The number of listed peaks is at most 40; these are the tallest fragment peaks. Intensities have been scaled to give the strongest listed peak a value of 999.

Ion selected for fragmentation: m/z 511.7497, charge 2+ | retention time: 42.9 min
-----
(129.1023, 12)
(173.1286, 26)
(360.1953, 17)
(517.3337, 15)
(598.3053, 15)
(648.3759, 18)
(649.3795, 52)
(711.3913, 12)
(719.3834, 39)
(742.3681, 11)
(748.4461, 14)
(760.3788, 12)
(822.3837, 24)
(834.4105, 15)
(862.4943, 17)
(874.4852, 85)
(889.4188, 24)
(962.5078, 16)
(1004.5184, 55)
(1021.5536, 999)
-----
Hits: {"STDPNSVFR": 0.90}
PTMs: none
Chemical formula: C43H67N13O16
Monoisotopic mass: 1021.4829 Da
Explained intensity: 5%
Backbone bonds with an ion: 2 of 8
Protein: Dual specificity protein kinase CLK4 (CLK4, Q9HAZ1)
Location: 213-221
Organism: Homo sapiens
Ion assignments: {"y6(2+)": 360.1953, "y6": 719.3834, "y7": 834.4105}

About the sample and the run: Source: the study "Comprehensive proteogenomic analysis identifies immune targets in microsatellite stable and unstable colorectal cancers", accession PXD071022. Sample from Homo sapiens. Conditions of this sample: material: primary tumor tissue (colon); clinical group: colorectal adenocarcinoma; extract: HLA class I peptides (W6/32 immunoprecipitation). No digest: the peptides were measured without adding a protease. MS instrument: Orbitrap Ascend.